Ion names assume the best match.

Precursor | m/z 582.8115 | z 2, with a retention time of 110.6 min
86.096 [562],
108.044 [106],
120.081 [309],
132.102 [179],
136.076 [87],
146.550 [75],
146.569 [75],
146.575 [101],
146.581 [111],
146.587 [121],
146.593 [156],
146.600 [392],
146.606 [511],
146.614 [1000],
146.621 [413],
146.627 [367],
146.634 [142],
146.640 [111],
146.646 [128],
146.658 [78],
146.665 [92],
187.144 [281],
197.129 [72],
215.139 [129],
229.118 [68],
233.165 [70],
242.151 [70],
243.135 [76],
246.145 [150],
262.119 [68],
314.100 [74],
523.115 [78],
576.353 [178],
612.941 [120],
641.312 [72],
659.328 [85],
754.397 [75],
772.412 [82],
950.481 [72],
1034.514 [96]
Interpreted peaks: 132.102 [y_1 +L], 246.145 [y_2 +N], 950.481 [y_8], 215.139 [b_2 +TI], 659.328 [b_6], 772.412 [b_7 +I], 229.118 [y_2-NH3], 197.129 [b_2-H2O], 641.312 [b_6-H2O], 754.397 [b_7-H2O], 187.144 [a_2], 86.096 [immonium L/I], 120.081 [immonium F]
Candidates:
1. TIIDDTIFNL (0.99)
Mods: none
Elemental formula: C53H85N11O18
Error: +0.9 ppm
Explained intensity: 30%
Cleavages seen: 5 of 9
Source protein: NPC intracellular cholesterol transporter 1 (NPC1, O15118)
Observed mass: 1163.608 Da
Stretches of unproven order: T1-I2, I3-T6

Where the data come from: This one is from Homo sapiens. Experimental condition: run type: fraction series; strain: SK-N-MC expressing HLA-A*02:01; material: cells; health: Ewing sarcoma; treatment: interferon gamma; dose: 100 IU/mL; time: 24 h; extract: HLA class I peptides (bb7.2 immunoprecipitation); fraction: 9. The experiment did not involve protease digestion of the sample. The instrument in this experiment was Orbitrap Fusion; ions were fragmented by HCD.